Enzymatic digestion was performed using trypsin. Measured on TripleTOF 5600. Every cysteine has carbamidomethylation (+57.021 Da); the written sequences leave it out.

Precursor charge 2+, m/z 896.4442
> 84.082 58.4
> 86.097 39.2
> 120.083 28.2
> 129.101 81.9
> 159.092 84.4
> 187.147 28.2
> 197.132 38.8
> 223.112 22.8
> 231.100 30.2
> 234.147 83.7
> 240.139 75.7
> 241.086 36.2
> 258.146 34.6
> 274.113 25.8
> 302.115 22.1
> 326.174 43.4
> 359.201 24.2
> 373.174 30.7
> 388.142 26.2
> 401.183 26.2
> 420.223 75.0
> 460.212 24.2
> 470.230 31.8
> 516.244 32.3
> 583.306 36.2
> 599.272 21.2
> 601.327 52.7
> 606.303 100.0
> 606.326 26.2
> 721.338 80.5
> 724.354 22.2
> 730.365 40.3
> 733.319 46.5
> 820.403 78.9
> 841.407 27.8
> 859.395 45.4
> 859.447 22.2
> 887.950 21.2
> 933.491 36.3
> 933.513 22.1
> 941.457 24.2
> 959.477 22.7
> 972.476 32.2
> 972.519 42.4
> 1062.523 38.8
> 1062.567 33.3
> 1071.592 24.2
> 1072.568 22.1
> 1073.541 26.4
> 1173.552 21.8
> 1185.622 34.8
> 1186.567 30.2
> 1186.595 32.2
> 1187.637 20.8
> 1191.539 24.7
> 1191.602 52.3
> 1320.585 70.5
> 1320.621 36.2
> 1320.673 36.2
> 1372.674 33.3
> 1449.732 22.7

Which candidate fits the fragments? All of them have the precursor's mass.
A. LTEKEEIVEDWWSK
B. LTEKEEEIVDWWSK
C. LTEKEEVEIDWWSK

It's B: LTEKEEEIVDWWSK. Ion types: b and y; matched: 10 for A, 14 for B and 10 for C.

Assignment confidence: very strong, 99%
Annotation: 234.147 -> y2 +SK | 420.223 -> y3 +W | 606.303 -> y4 +W | 721.338 -> y5 +D | 820.403 -> y6 +V | 933.491 -> y7 +I | 1062.523 -> y8 +E | 1320.621 -> y10 +EE | 601.327 -> b5 | 730.365 -> b6 +E | 859.395 -> b7 +E | 972.476 -> b8 +I | 1186.595 -> b10 +VD | 1372.674 -> b11 +W | 1173.552 -> y9-H2O | 197.132 -> b2-H2O | 326.174 -> b3-H2O | 583.306 -> b5-H2O | 841.407 -> b7-H2O | 187.147 -> a2 | 887.950 -> parent-NH3++ | 231.100 -> int. TE | 258.146 -> int. EK | 302.115 -> int. DW | 401.183 -> int. VDW | 84.082 -> immonium K-NH3 | 86.097 -> immonium L/I | 159.092 -> immonium W